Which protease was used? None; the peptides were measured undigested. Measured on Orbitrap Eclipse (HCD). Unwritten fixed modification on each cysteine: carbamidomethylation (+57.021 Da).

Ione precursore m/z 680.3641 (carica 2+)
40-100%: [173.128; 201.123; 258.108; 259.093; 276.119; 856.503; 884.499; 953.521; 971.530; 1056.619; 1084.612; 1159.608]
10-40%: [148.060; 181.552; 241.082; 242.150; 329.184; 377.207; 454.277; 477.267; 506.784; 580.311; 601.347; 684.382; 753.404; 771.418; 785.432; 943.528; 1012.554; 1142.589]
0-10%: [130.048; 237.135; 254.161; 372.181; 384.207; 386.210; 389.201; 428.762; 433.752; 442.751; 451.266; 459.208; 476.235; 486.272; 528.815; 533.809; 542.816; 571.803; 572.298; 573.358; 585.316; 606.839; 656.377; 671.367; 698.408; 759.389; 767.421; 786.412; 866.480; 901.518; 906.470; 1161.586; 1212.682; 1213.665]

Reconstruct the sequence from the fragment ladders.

Precursor record: m/z 680.3641 | charge 2+ | neutral mass 1358.714 Da.

y ladder, starting at 19.018 for water plus a proton, read from the C-terminus:
y1 148.060: +129.042 = E
y2 276.119: +128.059 = Q
y3 389.201: +113.082 = L/I
y4 476.235: +87.034 = S
y ion 759.389: +283.154 = residues not identified by this step
y ion 906.470: +147.081 = F
y ion 1159.608: +253.138 = a mass that would fit P + R
Last y ion to whole peptide (MH+): 200.11 = a mass that would fit L/I + S, or T + V

b fragments, read from the N-terminus, starting with one proton (1.007):
b2 201.123: +200.116 = a mass that would fit L/I + S, or T + V
b4 454.277: +253.154 = a mass that would fit P + R
b5 601.347: +147.070 = F
b6 698.408: +97.061 = P
b7 785.432: +87.024 = S
b8 884.499: +99.067 = V
b9 971.530: +87.031 = S
b10 1084.612: +113.082 = L/I
b11 1212.682: +128.070 = Q
Last b -> MH+ - H2O (whole peptide): 129.03 = E

What the steps support is <200.116><253.154>FPSVSLQE; they leave the rest open. Leu and Ile weigh the same, so both are written L.

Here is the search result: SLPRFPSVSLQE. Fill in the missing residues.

SL accounts for the 200.116 gap (calc. 200.116).
PR accounts for the 253.154 gap (calc. 253.154).
Whole peptide: calculated 1358.719 Da, measured 1358.714.

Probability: 0.99
Fragment matches: 130.048 = y(1)-H2O, 148.060 = y(1), 173.128 = a(2), 201.123 = b(2), 242.150 = internal-LQ, 254.161 = internal-PR, 258.108 = y(2)-H2O, 259.093 = y(2)-NH3, 276.119 = y(2), 329.184 = internal-SLQ, 372.181 = y(3)-NH3, 384.207 = b(7)-H2O²⁺, 389.201 = y(3), 433.752 = b(8)-H2O²⁺, 442.751 = b(8)²⁺, 454.277 = b(4), 459.208 = y(4)-NH3, 476.235 = y(4), 477.267 = b(9)-H2O²⁺, 486.272 = b(9)²⁺, 533.809 = b(10)-H2O²⁺, 542.816 = b(10)²⁺, 571.803 = y(10)-NH3²⁺, 580.311 = y(10)²⁺, 585.316 = internal-PRFPS, 601.347 = b(5), 606.839 = b(11)²⁺, 671.367 = p-H2O²⁺, 684.382 = internal-PRFPSV, 698.408 = b(6), 759.389 = y(7), 767.421 = b(7)-H2O, 785.432 = b(7), 856.503 = a(8), 866.480 = b(8)-H2O, 884.499 = b(8), 906.470 = y(8), 953.521 = b(9)-H2O, 971.530 = b(9), 1056.619 = a(10), 1084.612 = b(10), 1142.589 = y(10)-NH3, 1159.608 = y(10), 1212.682 = b(11)